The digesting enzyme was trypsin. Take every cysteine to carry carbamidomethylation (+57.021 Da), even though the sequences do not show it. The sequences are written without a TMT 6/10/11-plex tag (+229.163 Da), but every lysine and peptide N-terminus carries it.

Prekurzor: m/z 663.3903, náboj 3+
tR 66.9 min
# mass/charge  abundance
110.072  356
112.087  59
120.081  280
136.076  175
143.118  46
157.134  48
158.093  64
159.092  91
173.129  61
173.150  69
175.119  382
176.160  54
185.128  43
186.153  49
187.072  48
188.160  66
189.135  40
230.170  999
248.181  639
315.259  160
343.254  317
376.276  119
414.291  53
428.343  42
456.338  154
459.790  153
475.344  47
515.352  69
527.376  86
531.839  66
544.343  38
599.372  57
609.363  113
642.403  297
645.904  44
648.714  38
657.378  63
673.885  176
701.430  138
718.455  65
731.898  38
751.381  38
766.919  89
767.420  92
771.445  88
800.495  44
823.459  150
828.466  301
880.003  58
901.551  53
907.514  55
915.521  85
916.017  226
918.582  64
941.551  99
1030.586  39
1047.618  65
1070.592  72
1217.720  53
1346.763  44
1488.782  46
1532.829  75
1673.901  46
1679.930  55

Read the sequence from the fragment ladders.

For the precursor at m/z 663.3903 in charge state 3+, the neutral mass is 1987.149 Da.

y ions: C-terminus first, starting mass water plus a proton (19.018):
y1 175.119: +156.101 = R
y3 718.455: +543.336 = tentatively K(+229.16) + W, order unknown
y 1047.618: +329.163 = a stretch that the mass alone does not identify
y 1217.720: +170.102 = tentatively A + V, or G + L/I, order unknown
y 1346.763: +129.043 = E
y 1532.829: +186.066 = tentatively W, or A + D, or E + G, order unknown
MH+ - last y ion: 455.33 = a mass that would fit L/I + L/I, after taking off the terminal +229.16

b series read N-terminus first; origin at a proton (1.007):
b1 343.254: +342.247 = L/I with the terminal +229.16
b2 456.338: +113.084 = L/I
b3 527.376: +71.038 = A
b4 642.403: +115.027 = D
b5 771.445: +129.042 = E
b6 828.466: +57.021 = G
b7 941.551: +113.085 = L/I
b8 1070.592: +129.041 = E

Across the two ladders, b 1070.592 to the complement of y 718.455: 200.12 = tentatively L/I + S, or T + V, order unknown

Combined: LLADEGLE[200.12][543.336]R. These steps give only the mass of each gap. Read L as L or I.

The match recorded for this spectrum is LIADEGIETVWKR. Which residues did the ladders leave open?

TV accounts for the 200.12 gap (calc. 200.116).
WK[+229.1629] accounts for the 543.336 gap (calc. 543.337).
The whole peptide comes to 1987.151 Da, against 1987.149 measured.

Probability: 0.99
Ion assignments:
  112.087 R-NH3 immonium
  157.134 internal-IA-CO
  158.093 y1-NH3
  159.092 W immonium
  175.119 y1
  185.128 internal-IA
  187.072 internal-AD
  230.170 tag ion
  315.259 a1
  343.254 b1
  428.343 a2
  456.338 b2
  459.790 y5^2+
  515.352 y2-NH3
  527.376 b3
  544.343 internal-WK
  609.363 y8^2+
  642.403 b4
  673.885 y9^2+
  701.430 y3-NH3
  718.455 y3
  766.919 y11^2+
  767.420 y11^2+ isotope
  771.445 b5
  800.495 y4-NH3
  823.459 y12^2+
  828.466 b6
  901.551 y5-NH3
  941.551 b7
  1030.586 y6-NH3
  1047.618 y6
  1070.592 b8
  1217.720 y8
  1346.763 y9
  1532.829 y11